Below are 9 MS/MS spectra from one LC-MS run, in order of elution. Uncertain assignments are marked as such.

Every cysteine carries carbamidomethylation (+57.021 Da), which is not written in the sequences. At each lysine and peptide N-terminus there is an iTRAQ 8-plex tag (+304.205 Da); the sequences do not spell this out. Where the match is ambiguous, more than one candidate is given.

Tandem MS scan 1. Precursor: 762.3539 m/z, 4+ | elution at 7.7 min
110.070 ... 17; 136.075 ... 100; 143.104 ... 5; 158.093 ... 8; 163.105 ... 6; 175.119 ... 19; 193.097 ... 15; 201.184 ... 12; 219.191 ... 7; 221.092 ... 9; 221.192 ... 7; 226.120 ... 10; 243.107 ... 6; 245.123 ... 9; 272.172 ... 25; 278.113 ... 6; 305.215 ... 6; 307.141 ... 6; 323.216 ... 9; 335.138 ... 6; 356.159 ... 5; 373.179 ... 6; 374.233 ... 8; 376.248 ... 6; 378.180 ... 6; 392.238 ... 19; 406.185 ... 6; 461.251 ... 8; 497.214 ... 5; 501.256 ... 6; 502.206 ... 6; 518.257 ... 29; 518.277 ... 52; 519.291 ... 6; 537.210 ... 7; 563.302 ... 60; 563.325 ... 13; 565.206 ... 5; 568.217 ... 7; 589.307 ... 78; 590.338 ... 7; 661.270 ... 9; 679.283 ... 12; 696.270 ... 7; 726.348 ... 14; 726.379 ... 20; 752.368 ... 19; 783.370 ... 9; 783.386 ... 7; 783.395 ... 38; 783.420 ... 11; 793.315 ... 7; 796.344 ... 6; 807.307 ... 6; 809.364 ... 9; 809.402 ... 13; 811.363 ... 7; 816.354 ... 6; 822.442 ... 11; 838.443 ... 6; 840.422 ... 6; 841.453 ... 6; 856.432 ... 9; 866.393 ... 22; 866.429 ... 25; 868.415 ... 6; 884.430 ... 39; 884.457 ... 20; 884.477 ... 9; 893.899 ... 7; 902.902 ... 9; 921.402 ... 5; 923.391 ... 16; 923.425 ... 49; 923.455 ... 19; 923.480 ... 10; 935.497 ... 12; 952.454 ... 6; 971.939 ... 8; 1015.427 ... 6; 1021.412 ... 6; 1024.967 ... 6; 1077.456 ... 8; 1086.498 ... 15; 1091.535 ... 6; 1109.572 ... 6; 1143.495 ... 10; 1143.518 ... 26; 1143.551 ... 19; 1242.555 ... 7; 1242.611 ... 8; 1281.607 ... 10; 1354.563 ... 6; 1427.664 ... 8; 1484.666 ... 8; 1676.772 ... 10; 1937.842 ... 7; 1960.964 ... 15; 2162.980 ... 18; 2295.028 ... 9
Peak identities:
175.119,y1 +R
461.251,y4 +AQS
518.277,y5 +G
589.307,y6 +A
752.368,y7 +Y
809.402,y8 +G
866.429,y9 +G
923.425,y10 +G
1086.498,y11 +Y
1143.518,y12 +G
1242.611,y13 +V
1427.664,y15 +GQ
1484.666,y16 +G
811.363,y17(2+) +H
1937.842,y21
2162.980,y23 +PQ
1242.555,y26(2+) +YGT
392.238,b1 +S
563.302,b3 +GN
726.379,b4 +Y
783.395,b5 +G
884.430,b6 +T
1109.572,b8 +PQ
1281.607,b10 +GN[+0.9840]
1676.772,b15
902.902,b16(2+) +Q
952.454,b17(2+) +V
2295.028,b22
158.093,y1-NH3
245.123,y2-NH3
373.179,y3-NH3
1091.535,b8-H2O
893.899,b16-H2O(2+)
971.939,b18-H2O(2+)
193.097,internal YG-CO
221.092,internal YG
226.120,internal PQ
243.107,internal GGQ
278.113,internal NY
335.138,internal GNY
110.070,immonium H
136.075,immonium Y
305.215,intact tag
Best hit: SGNYGTPQGN[+0.9840]GSHGGQVGYGGGYAGAQSR
Confidence: probable, 95%
Explained intensity: 60%

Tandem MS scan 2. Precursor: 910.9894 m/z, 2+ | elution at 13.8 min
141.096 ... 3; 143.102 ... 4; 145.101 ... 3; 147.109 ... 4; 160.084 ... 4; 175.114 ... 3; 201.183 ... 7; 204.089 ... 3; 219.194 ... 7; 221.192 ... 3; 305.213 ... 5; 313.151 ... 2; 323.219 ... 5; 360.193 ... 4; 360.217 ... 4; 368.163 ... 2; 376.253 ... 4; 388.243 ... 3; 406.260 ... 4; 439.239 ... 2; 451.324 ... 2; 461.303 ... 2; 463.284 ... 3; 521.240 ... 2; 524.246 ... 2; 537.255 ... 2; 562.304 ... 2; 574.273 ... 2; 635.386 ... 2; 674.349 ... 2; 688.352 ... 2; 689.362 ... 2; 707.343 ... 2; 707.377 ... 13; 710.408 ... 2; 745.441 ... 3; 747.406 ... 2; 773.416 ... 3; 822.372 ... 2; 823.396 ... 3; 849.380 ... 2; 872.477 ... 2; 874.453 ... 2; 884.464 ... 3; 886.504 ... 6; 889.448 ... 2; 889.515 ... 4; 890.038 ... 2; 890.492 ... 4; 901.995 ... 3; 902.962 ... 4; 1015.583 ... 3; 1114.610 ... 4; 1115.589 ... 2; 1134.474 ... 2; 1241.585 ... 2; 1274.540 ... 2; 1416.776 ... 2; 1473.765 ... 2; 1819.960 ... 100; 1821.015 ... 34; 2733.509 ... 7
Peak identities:
707.377,y7
406.260,b1 +T
463.284,b2 +G
674.349,b5 +N[-17.0265]GG
773.416,b6 +V
886.504,b7 +I
1114.610,b9 +ID
689.362,y7-H2O
901.995,p-H2O(2+)
305.213,intact tag
Best hit: TGN[-17.0265]GGVIIDSGTSVTR
Confidence: uncertain, 40%
Also possible: anything else (uncertain, 60%)

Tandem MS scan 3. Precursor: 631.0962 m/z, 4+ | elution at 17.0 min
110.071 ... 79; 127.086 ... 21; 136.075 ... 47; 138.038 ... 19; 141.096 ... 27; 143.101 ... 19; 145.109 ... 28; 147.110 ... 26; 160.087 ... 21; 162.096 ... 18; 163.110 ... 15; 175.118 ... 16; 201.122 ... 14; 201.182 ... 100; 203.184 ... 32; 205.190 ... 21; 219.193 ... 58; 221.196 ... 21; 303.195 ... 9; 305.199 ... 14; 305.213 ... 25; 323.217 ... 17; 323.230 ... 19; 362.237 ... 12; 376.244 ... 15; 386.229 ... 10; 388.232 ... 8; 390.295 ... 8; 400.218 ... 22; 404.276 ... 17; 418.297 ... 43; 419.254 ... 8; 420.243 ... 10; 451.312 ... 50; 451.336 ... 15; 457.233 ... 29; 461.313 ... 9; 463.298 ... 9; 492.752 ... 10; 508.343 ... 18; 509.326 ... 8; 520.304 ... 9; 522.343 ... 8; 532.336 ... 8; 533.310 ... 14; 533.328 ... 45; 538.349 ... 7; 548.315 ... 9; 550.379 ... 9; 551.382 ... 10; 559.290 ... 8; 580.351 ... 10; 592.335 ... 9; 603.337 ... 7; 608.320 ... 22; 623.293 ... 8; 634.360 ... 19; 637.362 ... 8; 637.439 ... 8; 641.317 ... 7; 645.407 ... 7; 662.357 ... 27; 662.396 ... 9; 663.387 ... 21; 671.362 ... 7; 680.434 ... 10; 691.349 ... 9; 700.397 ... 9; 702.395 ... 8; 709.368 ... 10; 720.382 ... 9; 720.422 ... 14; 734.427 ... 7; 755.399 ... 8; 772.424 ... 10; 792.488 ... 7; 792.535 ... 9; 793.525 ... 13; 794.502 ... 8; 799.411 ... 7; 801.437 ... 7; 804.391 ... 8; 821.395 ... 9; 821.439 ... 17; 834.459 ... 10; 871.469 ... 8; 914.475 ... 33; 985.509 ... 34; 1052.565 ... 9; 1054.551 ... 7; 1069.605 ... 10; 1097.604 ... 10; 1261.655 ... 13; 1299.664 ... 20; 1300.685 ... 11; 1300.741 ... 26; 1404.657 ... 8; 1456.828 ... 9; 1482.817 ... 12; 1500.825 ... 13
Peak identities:
451.312,y1 +K
508.343,y2 +G
720.382,y4 +DN[-17.0265]
821.439,y5 +T
1052.565,y17(2+)
418.297,b1 +I
634.360,b3 +SE
1300.741,b9
700.397,b10(2+) +V
1500.825,b11 +T
804.391,y5-NH3
520.304,b7-H2O(2+)
1482.817,b11-H2O
390.295,a1
305.213,intact tag
Best hit: ISEIRPGQDVTVTTDN[-17.0265]GK
Confidence: outside chance, 35%
Also possible: anything else (favoured, 65%)

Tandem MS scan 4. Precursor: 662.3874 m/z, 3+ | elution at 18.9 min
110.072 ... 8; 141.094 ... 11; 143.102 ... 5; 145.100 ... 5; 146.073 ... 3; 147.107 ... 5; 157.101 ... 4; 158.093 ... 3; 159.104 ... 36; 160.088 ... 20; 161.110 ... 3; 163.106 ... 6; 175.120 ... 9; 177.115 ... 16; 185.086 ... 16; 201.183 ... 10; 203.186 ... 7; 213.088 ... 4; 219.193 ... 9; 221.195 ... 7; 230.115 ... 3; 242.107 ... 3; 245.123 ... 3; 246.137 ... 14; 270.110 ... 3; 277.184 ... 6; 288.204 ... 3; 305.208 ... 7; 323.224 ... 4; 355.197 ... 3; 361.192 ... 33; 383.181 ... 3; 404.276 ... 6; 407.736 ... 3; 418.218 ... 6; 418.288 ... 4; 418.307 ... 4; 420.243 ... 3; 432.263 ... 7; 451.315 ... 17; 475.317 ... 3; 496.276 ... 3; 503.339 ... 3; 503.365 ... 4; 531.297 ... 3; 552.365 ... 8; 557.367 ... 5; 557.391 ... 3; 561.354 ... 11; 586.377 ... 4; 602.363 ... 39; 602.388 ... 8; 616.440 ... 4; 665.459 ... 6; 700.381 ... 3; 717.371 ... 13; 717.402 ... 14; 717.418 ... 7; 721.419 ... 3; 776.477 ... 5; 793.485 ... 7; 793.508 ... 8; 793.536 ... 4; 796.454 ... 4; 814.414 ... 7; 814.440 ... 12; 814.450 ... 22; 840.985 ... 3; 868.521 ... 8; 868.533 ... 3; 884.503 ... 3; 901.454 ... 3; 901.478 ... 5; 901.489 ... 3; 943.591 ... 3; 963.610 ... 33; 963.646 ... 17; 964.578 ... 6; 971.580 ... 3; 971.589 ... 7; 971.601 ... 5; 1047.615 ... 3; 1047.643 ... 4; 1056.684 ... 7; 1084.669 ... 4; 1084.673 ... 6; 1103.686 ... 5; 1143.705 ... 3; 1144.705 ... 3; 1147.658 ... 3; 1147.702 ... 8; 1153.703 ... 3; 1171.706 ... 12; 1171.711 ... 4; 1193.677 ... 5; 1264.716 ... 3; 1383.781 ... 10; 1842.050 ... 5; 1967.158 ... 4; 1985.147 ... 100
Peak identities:
175.120,y1 +R
432.263,y4 +GLS
602.363,y6 +GI
717.402,y7 +N[+0.9840]
814.440,y8 +P
901.478,y9 +S
971.589,b7
1084.673,b8 +L
1171.711,b9 +S
1383.781,b11 +PN[+0.9840]
158.093,y1-NH3
245.123,y2-NH3
557.367,b2-NH3
1153.703,b9-H2O
1056.684,a8
1985.147,p
Best hit: IRPVGSGLSPN[+0.9840]GIGLSR
Confidence: probable, 85%
Also possible: anything else (outside chance, 15%)
Explained intensity: 28%

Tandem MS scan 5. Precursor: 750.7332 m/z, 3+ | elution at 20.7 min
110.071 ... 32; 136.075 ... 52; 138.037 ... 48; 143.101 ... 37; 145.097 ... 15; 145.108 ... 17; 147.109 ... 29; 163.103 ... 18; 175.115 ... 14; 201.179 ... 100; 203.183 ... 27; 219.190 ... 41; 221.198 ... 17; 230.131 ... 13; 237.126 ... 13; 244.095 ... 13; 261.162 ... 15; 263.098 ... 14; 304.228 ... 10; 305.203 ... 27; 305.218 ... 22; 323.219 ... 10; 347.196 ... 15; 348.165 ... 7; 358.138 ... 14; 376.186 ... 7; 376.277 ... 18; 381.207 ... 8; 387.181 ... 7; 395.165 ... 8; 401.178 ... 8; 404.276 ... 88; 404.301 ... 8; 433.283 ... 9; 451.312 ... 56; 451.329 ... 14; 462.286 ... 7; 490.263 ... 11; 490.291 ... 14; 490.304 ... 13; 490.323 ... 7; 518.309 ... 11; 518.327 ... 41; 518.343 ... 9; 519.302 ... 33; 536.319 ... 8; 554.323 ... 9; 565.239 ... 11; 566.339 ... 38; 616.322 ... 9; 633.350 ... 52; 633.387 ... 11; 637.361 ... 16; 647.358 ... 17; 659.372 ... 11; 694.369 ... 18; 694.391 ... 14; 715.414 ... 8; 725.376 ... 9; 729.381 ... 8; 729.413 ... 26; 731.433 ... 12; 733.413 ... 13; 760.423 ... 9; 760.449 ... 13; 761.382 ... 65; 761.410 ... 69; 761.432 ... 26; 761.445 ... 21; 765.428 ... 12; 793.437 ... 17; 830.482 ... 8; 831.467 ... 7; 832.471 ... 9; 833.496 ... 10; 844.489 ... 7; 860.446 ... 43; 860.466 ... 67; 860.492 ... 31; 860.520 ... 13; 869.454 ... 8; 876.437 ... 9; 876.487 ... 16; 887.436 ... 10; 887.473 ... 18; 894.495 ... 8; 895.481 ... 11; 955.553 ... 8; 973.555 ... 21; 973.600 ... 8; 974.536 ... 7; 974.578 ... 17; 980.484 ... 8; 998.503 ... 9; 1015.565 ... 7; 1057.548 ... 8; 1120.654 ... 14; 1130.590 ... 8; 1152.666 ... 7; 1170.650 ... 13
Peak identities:
451.312,y1 +K
566.339,y2 +D
729.413,y3 +Y
887.473,y5 +GT
404.276,b1 +V
518.327,b2 +N
633.350,b3 +N[+0.9840]
761.410,b4 +Q
860.466,b5 +V
973.555,b6 +L
869.454,y5-H2O
998.503,y6-NH3
616.322,b3-NH3
955.553,b6-H2O
376.277,a1
490.323,a2
733.413,a4
376.186,internal LFD
136.075,immonium Y
Best hit: VNN[+0.9840]QVLFDQGTYDK
Confidence: uncertain, 50%
Also possible: VN[+0.9840]NQVLFDQGTYDK (uncertain, 45%)

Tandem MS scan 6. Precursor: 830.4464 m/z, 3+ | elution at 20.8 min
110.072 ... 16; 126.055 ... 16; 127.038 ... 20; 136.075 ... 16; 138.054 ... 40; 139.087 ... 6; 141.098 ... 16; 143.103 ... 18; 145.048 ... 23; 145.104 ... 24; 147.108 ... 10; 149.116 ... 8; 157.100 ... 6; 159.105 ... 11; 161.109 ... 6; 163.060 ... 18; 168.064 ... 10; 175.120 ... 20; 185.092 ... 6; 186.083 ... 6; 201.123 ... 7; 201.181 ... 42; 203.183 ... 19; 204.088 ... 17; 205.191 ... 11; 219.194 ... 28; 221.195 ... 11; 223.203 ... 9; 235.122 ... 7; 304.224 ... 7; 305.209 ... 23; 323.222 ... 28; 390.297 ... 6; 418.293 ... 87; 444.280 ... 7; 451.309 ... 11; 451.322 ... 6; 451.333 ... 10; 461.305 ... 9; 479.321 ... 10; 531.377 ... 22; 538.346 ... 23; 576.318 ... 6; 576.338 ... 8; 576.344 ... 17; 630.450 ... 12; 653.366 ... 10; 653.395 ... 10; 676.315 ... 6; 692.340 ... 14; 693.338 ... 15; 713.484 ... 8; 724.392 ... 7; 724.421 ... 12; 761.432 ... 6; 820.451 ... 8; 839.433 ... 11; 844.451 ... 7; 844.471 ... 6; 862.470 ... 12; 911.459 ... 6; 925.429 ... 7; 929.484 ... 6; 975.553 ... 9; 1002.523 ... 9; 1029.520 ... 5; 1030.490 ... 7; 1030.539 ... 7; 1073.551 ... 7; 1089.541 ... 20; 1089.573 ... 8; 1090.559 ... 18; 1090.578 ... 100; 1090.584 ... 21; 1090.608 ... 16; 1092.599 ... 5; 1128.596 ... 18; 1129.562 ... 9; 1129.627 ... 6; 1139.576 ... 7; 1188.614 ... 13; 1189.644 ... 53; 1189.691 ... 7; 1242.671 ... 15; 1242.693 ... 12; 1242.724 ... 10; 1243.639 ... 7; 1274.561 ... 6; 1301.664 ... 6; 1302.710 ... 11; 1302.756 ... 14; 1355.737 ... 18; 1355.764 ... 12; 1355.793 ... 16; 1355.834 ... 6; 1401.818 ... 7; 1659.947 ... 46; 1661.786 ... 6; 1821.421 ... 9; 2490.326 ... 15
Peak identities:
451.322,y1 +K
538.346,y2 +S
653.366,y3 +N[+0.9840]
724.421,y4 +A
839.433,y5 +D
1002.523,y6 +Y
1089.541,y7 +S
1188.614,y8 +V
1301.664,y9 +L
461.305,b1 +R
576.338,b2 +N[+0.9840]
761.432,b4 +GQ
862.470,b5 +T
975.553,b6 +L
844.451,b5-H2O
136.075,immonium Y
Best hit: RN[+0.9840]GQTLNVLVSYDAN[+0.9840]SK
Confidence: favoured, 70%
Also possible: RN[+0.9840]GQTLN[+0.9840]VLVSYDANSK (outside chance, 20%); anything else (outside chance, 10%)

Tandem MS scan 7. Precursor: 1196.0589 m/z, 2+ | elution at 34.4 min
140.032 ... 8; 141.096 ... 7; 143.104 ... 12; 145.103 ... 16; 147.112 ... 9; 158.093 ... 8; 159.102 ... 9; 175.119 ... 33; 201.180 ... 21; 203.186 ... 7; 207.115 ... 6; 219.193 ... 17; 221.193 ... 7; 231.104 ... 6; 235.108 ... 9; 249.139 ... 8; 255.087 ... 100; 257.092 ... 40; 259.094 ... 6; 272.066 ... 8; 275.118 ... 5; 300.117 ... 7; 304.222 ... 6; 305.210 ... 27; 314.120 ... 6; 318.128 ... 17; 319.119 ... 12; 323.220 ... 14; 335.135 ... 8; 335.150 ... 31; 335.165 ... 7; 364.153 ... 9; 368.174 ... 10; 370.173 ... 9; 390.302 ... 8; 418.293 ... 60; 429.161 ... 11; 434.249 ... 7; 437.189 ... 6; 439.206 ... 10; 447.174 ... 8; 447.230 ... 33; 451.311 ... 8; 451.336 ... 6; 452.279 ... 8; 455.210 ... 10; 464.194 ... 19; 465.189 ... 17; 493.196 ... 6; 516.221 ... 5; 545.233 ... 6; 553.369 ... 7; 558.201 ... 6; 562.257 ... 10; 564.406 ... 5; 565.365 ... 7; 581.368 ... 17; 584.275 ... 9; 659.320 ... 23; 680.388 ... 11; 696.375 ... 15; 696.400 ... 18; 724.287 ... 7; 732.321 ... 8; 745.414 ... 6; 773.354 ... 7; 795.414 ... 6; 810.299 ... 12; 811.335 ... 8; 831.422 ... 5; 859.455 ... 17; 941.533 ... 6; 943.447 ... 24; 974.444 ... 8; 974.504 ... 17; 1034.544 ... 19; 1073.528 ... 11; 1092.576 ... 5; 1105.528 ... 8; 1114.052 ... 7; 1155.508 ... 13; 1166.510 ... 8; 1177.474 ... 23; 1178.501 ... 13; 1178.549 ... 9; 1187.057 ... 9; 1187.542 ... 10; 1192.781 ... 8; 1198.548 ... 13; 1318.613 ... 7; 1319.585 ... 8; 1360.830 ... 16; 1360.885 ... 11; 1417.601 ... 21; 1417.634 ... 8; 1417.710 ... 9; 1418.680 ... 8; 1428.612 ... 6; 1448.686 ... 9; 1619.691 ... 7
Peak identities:
175.119,y1 +R
447.230,y4 +SNA
562.257,y5 +D
659.320,y6 +P
773.354,y7 +N
943.447,y9 +LG
1155.508,y11 +N[-17.0265]D
1417.634,y13 +VY
418.293,b1 +I
581.368,b2 +Y
696.375,b3 +D
859.455,b4 +Y
1073.528,b6 +DV
158.093,y1-NH3
545.233,y5-NH3
390.302,a1
553.369,a2
1187.057,p-H2O(2+)
1187.542,p-NH3(2+)
300.117,internal PDS
305.210,intact tag
Best hit: IYDYDVYN[-17.0265]DLGNPDSNAR
Confidence: favoured, 70%
Also possible: anything else (outside chance, 30%)

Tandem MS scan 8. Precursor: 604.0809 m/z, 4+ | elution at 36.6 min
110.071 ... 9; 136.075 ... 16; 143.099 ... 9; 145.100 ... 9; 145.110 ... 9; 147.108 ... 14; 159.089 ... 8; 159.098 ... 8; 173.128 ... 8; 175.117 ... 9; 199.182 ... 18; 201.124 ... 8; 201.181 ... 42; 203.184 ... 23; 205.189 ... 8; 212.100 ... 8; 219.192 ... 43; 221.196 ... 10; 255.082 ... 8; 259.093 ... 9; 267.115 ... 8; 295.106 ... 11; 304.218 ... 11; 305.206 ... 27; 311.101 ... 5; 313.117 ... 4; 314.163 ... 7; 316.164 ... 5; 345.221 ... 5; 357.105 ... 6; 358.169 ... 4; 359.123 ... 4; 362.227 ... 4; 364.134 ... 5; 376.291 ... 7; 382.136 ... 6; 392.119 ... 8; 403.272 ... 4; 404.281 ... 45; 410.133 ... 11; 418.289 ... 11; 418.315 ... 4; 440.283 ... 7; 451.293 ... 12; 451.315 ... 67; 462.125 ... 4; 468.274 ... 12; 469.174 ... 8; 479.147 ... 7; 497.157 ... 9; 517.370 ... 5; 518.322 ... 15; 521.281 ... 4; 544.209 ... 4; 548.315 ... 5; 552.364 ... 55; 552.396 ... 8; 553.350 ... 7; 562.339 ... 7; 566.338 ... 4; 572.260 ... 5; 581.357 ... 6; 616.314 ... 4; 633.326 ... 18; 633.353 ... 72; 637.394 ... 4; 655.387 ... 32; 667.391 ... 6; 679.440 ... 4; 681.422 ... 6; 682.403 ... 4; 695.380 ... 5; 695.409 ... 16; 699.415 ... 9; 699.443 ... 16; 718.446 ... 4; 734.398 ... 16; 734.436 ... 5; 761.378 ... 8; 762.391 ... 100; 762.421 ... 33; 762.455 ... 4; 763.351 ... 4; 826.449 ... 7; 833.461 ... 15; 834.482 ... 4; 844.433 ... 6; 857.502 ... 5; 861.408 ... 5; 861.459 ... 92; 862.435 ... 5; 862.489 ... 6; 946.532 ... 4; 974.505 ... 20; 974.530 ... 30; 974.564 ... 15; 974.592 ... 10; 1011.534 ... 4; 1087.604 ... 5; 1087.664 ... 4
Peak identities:
451.315,y1 +K
552.364,y2 +T
699.443,y3 +F
857.502,y5 +GT
1011.534,y7 +GN[-17.0265]
826.449,y13(2+)
404.281,b1 +V
518.322,b2 +N
633.353,b3 +D
762.391,b4 +E
861.459,b5 +V
974.530,b6 +L
681.422,y3-H2O
682.403,y3-NH3
616.314,b3-NH3
844.433,b5-NH3
376.291,a1
734.398,a4
833.461,a5
357.105,internal SDGN[-17.0265]
Best hit: VNDEVLLLSDGN[-17.0265]GTFTK
Confidence: favoured, 70%
Also possible: anything else (outside chance, 30%)

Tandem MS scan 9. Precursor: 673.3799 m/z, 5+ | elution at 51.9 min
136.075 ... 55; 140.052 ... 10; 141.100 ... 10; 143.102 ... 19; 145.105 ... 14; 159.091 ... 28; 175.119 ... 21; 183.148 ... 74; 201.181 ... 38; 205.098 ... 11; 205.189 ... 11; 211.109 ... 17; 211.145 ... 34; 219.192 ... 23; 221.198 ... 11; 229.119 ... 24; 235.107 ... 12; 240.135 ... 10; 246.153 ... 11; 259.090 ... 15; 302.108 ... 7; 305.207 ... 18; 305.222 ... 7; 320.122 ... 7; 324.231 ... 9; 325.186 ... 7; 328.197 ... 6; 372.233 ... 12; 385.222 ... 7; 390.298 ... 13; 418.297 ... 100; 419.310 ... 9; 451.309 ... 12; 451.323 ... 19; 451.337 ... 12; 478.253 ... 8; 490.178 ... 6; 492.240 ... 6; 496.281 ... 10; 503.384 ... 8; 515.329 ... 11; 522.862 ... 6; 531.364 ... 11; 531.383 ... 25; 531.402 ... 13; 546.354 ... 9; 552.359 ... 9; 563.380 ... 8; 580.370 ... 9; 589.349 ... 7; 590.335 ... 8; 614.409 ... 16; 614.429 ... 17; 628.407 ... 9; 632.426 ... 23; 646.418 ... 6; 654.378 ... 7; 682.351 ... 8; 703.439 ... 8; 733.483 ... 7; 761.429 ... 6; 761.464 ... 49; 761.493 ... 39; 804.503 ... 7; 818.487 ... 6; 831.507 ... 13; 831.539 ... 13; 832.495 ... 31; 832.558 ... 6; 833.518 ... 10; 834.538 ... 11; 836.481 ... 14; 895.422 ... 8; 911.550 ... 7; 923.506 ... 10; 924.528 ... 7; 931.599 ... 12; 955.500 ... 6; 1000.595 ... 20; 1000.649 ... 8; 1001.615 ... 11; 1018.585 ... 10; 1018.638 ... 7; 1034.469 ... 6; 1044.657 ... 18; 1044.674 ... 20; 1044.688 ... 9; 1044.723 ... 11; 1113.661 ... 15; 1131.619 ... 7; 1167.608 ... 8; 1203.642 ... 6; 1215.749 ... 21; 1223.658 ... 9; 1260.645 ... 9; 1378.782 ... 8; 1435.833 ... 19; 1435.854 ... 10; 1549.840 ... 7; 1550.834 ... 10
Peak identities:
175.119,y1 +R
834.538,y4 +NLK
1044.688,y6 +PI
1215.749,y8 +GN
1435.833,y10 +GY
1550.834,y11 +N[+0.9840]
418.297,b1 +L
531.383,b2 +L
632.426,b3 +T
761.464,b4 +E
832.495,b5 +A
614.409,b3-H2O
1000.595,b7-H2O
1113.661,b8-H2O
390.298,a1
503.384,a2
325.186,internal NPI
136.075,immonium Y
Best hit: LLTEAVSIPIIGDADN[+0.9840]GYGNPINLKR
Confidence: favoured, 80%
Also possible: anything else (outside chance, 20%)

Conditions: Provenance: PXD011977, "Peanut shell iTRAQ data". The sample was prepared from Arachis hypogaea. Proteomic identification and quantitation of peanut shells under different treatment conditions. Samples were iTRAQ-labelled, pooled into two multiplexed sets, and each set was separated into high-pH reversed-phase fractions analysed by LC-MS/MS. Conditions of this sample: run type: fraction series; material: shell; extract: high-pH reversed-phase peptide fraction; itraq channels: mixed treatment conditions. Proteolysis: trypsin. MS used: TripleTOF 5600.